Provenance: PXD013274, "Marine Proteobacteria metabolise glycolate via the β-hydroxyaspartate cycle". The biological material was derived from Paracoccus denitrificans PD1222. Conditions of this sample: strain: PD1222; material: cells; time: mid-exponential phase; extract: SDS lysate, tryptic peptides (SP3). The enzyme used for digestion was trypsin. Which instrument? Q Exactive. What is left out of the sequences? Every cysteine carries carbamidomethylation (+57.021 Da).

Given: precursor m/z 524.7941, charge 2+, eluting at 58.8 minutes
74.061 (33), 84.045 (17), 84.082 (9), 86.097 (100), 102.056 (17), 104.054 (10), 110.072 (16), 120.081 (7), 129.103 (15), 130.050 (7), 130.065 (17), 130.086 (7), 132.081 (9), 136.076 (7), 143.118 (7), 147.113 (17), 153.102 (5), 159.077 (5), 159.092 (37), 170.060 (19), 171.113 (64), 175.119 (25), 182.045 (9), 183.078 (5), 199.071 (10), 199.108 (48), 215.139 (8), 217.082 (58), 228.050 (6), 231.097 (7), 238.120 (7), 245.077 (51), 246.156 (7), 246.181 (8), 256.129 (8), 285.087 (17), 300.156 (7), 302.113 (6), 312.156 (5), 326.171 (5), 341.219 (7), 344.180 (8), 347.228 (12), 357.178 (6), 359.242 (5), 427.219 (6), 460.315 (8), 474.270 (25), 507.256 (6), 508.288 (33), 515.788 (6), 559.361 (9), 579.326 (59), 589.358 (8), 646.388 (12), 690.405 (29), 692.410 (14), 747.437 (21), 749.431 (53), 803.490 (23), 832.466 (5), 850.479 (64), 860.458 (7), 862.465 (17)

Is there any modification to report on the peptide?
No.

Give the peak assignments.
m/z 175.12: y1
m/z 508.29: y4
m/z 579.33: y5
m/z 692.41: y6
m/z 749.43: y7
m/z 850.48: y8
m/z 474.27: y9²⁺
m/z 199.11: b2
m/z 300.16: b3
m/z 357.18: b4
m/z 832.47: y8-H2O
m/z 74.06: a1
m/z 171.11: a2
m/z 515.79: p-H2O²⁺
m/z 159.08: internal-TG
m/z 238.12: internal-PTG-H2O
m/z 256.13: internal-PTG
m/z 86.10: Imm-L/I
m/z 136.08: Imm-Y

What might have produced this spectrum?
TPTGLAGYLR
Match probability: 99%

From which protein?
Nicotinamidase (Pden_0851, A1B0B9), residues 126 to 135.

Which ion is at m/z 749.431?
The annotation at m/z 749.431 is y7, which stands for the last 7 residues (GLAGYLR), charge 1+.

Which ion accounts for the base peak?
The identity of the m/z 86.097 peak is Imm-L/I: the immonium ion of leucine or isoleucine.